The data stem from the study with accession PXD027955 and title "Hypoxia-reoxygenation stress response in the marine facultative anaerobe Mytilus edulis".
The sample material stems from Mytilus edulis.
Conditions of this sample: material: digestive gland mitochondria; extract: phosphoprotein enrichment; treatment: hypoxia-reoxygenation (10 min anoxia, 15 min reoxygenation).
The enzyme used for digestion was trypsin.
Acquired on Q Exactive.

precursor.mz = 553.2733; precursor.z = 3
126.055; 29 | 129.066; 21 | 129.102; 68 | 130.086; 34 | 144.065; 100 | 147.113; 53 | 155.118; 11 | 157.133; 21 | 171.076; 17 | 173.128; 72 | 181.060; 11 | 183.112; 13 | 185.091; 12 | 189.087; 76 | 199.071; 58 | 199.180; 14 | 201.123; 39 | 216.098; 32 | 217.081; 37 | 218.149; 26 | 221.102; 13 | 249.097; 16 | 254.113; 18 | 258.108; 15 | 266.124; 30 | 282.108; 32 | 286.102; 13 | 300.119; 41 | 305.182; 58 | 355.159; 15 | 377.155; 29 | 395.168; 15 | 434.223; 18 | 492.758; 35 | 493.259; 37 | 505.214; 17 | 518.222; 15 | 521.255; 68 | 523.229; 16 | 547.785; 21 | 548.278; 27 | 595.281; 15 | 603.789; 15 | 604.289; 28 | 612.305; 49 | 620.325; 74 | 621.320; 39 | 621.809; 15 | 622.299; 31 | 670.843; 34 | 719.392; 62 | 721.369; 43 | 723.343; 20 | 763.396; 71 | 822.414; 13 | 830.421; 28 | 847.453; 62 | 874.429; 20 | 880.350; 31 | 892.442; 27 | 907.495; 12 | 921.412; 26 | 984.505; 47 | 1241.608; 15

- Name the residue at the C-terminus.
  The residue is lysine (K).

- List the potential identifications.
  DTTVEQHQVVSESAK (confidence 0.99)

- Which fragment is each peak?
  y1 = 147.113, y2 = 218.149, y3 = 305.182, y4 = 434.223, y5 = 521.255, y6 = 620.325, y7 = 719.392, y8 = 847.453, y9 = 984.505, y9 2+ = 492.758, y11 = 1241.608, y12 2+ = 670.843, y13 2+ = 721.369, b2 = 217.081, y1-H2O = 129.102, y1-NH3 = 130.086, y2-NH3 = 201.123, y8-NH3 = 830.421, y10-H2O 2+ = 547.785, y10-NH3 2+ = 548.278, y11-H2O 2+ = 612.305, b2-H2O = 199.071, b3-H2O = 300.119, b8-H2O = 921.412, b11-H2O 2+ = 603.789, a2 = 189.087, internal EQ = 258.108, internal QH = 266.124, internal EQH-H2O = 377.155, internal EQH = 395.168, y9 2+ iso1 = 493.259